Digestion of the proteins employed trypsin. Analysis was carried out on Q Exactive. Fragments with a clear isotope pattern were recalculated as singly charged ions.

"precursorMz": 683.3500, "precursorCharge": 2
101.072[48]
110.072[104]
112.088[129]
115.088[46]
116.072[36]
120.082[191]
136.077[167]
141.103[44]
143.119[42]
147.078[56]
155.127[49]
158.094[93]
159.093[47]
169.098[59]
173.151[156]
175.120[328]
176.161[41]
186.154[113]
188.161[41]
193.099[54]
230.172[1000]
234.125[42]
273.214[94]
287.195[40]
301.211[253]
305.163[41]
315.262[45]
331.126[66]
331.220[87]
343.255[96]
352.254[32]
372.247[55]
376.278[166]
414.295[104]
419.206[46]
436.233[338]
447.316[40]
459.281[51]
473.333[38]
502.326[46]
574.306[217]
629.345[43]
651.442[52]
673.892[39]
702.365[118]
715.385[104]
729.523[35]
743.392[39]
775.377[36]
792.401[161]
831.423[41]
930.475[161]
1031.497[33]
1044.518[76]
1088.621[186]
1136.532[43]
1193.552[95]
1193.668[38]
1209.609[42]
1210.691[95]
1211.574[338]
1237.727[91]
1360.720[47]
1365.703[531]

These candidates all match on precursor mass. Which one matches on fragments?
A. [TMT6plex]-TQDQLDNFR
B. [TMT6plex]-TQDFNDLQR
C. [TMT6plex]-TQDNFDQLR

The answer is A.

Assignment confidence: very high
Peak labels:
101.072: imm Q
112.088: imm R-NH3
120.082: imm F
158.094: y1-NH3+
175.120: y1+
230.172: whole tag
305.163: y2-NH3+
331.220: b1+
419.206: y3-NH3+
436.233: y3+
459.281: b2+
574.306: b3+
702.365: b4+
775.377: y6-NH3+
792.401: y6+
930.475: b6+
1044.518: b7+
1365.703: p+